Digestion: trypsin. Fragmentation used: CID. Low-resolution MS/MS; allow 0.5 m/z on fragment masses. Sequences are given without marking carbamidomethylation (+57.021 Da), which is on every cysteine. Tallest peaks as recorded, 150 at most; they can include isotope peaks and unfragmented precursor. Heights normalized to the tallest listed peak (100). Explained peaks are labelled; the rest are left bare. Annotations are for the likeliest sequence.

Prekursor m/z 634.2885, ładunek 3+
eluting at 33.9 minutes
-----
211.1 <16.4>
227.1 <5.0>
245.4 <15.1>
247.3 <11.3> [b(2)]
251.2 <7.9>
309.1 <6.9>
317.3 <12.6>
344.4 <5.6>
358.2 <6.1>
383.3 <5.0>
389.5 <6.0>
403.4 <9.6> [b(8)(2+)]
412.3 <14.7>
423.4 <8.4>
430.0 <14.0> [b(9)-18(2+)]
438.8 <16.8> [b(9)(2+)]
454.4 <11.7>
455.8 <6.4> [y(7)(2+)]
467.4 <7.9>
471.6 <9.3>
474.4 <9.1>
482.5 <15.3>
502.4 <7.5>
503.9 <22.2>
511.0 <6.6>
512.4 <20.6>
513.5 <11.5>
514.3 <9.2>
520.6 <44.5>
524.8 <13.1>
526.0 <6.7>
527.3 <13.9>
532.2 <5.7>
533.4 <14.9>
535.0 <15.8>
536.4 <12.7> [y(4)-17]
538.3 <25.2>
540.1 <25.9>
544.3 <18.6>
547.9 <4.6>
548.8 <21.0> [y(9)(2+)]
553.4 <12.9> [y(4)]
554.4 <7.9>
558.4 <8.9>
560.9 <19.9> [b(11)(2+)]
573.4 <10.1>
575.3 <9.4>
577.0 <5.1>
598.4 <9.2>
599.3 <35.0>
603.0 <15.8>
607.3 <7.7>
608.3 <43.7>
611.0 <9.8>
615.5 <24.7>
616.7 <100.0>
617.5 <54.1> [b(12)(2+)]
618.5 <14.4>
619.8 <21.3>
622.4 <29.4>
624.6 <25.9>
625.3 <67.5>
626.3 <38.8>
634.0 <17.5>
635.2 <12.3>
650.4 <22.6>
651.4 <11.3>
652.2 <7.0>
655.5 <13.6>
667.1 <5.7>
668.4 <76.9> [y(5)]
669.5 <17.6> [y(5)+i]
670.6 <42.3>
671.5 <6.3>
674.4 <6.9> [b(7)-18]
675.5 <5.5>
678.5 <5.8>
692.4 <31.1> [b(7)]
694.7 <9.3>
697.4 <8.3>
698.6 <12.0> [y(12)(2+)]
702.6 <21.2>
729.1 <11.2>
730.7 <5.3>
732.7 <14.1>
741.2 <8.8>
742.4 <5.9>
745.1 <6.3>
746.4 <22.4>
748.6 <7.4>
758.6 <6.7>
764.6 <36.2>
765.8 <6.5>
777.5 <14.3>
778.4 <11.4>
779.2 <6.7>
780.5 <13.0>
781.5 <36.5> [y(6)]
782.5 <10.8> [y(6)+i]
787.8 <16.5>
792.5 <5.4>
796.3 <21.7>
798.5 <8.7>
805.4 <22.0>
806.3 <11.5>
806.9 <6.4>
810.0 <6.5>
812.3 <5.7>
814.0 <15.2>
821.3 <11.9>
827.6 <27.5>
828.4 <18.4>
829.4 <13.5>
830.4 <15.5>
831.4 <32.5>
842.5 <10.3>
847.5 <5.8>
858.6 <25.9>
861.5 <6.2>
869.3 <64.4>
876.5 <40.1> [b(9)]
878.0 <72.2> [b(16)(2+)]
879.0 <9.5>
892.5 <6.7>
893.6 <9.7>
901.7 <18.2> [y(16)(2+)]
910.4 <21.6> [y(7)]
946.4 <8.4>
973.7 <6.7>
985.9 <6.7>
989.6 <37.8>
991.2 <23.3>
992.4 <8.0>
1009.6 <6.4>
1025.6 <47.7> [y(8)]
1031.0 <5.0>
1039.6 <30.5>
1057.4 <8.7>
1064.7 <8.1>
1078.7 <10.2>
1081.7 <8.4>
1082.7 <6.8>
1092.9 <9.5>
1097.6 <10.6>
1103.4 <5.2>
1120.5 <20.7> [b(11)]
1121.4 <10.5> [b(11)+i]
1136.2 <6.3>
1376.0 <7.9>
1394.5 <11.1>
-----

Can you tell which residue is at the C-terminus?
K, lysine.

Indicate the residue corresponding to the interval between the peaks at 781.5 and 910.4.
The separation is 128.9, consistent with glutamate (E) at residue mass 129.0.

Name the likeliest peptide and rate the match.
#1 VFSGDDALADEIDDQYK (high)

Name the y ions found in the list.
y4, y5, y6, y7, y8, y9, y12 and y16.